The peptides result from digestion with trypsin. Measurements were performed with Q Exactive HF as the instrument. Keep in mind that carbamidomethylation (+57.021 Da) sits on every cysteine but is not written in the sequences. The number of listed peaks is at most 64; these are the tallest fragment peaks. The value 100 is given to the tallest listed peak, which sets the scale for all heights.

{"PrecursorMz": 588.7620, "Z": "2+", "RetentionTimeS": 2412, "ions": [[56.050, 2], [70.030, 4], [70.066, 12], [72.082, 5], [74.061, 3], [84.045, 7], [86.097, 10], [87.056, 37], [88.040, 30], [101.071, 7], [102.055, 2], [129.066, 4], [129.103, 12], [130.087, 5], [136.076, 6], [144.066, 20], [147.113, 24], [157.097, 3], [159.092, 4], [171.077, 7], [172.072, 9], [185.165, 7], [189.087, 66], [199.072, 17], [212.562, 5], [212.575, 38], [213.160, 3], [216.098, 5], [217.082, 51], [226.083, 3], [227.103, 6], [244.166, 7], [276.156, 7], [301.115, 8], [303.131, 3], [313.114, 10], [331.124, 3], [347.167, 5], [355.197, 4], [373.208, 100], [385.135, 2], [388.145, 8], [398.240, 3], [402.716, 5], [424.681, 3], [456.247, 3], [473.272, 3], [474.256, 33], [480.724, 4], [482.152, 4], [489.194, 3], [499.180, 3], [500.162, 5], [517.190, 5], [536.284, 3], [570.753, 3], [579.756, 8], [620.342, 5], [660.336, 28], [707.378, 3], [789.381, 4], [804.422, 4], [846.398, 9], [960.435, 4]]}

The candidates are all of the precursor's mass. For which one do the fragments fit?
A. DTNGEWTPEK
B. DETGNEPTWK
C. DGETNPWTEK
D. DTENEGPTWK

Choice A, DTNGEWTPEK.

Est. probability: 0.99
Peak assignments:
70.07  imm(P)
74.06  imm(T)
84.05  imm(E-H2O)
87.06  imm(N)
88.04  a1
102.06  imm(E)
129.10  y1-H2O
130.09  y1-NH3
147.11  y1
159.09  imm(W)
172.07  NG internal
189.09  a2
199.07  b2-H2O
216.10  TN internal
217.08  b2
227.10  PE internal
276.16  y2
301.12  NGE internal
303.13  a3
313.11  b3-H2O
331.12  b3
355.20  y3-H2O
373.21  y3
388.15  b4
456.25  y4-H2O
474.26  y4
480.72  y8++
489.19  a5
499.18  b5-H2O
500.16  b5-NH3
517.19  b5
579.76  precursor-H2O++
660.34  y5
789.38  y6
846.40  y7
960.44  y8